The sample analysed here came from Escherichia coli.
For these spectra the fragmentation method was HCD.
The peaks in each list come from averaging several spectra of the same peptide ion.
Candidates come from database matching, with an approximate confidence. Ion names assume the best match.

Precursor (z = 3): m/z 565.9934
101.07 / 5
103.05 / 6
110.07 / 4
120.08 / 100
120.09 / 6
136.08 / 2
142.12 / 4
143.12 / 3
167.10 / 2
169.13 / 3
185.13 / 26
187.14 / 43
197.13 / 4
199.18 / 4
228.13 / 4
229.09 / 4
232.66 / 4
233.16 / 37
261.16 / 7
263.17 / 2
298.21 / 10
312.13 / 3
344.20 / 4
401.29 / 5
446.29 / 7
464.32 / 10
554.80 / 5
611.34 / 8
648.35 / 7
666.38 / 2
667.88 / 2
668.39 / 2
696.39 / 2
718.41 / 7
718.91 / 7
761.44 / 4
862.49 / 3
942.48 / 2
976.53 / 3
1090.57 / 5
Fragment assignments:
* 120.08 = immonium F
* 233.16 = a2
* 185.13 = y1
* 464.32 = y3
* 611.34 = y10++
* 718.91 = y12++ M+1
* 718.41 = y12++
* 261.16 = b2
* 554.80 = y9++
* 344.20 = b3-H2O
* 228.13 = int(IN)
* 229.09 = int(NN)
* 232.66 = y3++
* 666.38 = y5
* 668.39 = y11++ M+1
* 667.88 = y11++
Candidates, best first: {"FITIINNTLSDIR(+10.01)R(+10.01)": "very high, 99%"}
Mods: a heavy SILAC label on R13 and a heavy SILAC label on R14
Elemental formula: C62[13C]12H126N14[15N]8O22
Monoisotopic mass: 1694.9582 Da
Share of listed intensity explained: 63%
Backbone bonds with an ion: 7 of 13
Source protein: Dihydrolipoyllysine-residue acetyltransferase component of pyruvate dehydrogenase complex (aceF, P06959)
Protein positions: 614-627